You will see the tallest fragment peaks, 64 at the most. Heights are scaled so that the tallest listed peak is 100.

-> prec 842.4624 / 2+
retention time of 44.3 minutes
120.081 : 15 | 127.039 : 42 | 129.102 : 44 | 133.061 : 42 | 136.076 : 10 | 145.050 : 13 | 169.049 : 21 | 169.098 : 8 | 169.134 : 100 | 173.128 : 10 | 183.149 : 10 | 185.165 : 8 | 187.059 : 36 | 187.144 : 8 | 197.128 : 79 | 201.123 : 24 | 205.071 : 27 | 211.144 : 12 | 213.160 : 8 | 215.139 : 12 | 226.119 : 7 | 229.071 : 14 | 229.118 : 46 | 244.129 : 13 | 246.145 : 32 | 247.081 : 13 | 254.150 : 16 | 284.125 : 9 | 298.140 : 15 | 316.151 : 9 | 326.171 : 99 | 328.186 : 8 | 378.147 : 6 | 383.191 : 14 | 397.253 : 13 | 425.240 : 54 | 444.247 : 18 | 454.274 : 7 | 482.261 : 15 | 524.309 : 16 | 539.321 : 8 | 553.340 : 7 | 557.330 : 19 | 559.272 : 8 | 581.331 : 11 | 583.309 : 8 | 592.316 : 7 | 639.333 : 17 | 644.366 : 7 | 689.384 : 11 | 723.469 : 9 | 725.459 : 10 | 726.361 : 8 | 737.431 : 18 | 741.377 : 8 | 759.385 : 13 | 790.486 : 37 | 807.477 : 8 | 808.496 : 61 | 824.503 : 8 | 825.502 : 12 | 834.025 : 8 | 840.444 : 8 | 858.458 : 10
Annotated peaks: {"133.06": "y1 +N", "246.15": "y2 +I", "689.38": "y6", "254.15": "b3 +GVP", "482.26": "b5 +VE", "581.33": "b6 +V", "229.12": "y2-17", "328.19": "y3-17", "129.10": "a2"}
Possible peptides:
- GVPVEVVDSIKDTVIN 70%

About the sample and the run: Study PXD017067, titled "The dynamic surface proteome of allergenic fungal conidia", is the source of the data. Live conidia washed in ammonium bicarbonate, shaved with trypsin for 5 min, filtered and dried; secreted proteins purified by C4 SPE and digested. Nano-RSLC C18 reversed-phase, Q Exactive Plus/HF, positive mode, Top10 DDA with HCD. The sample: organism: Alternaria alternata; material: resting conidia. Protease used: trypsin.